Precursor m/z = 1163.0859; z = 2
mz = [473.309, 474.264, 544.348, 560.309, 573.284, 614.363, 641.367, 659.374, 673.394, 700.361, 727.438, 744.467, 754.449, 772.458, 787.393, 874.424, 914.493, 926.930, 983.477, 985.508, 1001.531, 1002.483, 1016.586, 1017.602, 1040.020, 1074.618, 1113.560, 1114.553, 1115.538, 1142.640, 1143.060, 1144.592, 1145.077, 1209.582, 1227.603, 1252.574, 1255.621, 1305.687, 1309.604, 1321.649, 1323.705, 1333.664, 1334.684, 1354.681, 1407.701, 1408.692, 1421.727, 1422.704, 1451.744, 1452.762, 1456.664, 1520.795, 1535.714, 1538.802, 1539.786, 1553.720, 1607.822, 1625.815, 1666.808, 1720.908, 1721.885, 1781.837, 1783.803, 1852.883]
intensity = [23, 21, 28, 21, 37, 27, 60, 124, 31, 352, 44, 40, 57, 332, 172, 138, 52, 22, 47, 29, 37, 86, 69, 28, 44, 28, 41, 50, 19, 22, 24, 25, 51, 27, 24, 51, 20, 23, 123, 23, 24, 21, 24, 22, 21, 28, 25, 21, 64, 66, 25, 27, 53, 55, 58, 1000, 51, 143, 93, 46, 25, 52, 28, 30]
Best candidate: VFLLADLPFGSYQSSPEEAVR (high, 99%)
Mods: none; Chemical formula: C107H161N25O33; Theoretical neutral mass: 2324.1689 Da; Mass error: -5.0 ppm; Intensity explained: 78%; Bond coverage: 15 of 20; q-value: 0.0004
Marked peaks: y4+ at 474.264 | y6+ at 700.361 | y7+ at 787.393 | y8+ at 874.424 | y9+ at 1002.483 | y11+ at 1252.574 | y12+ at 1309.604 | y13+ at 1456.664 | y14+ at 1553.720 | y15+ at 1666.808 | y16+ at 1781.837 | y17+ at 1852.883 | y17++ at 926.930 | y18++ at 983.477 | y19++ at 1040.020 | y20++ at 1113.560 | b4+ at 473.309 | b5+ at 544.348 | b6+ at 659.374 | b7+ at 772.458 | b9+ at 1016.586 | b12+ at 1323.705 | b13+ at 1451.744 | b14+ at 1538.802 | b15+ at 1625.815 | y14-H2O+ at 1535.714 | b6-H2O+ at 641.367 | b7-H2O+ at 754.449 | b11-H2O+ at 1142.640 | b12-H2O+ at 1305.687 | b14-H2O+ at 1520.795 | b15-H2O+ at 1607.822 | a7+ at 744.467

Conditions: For digestion, trypsin was used. Peptides were fragmented with CID and the spectra were recorded on LTQ Orbitrap Velos.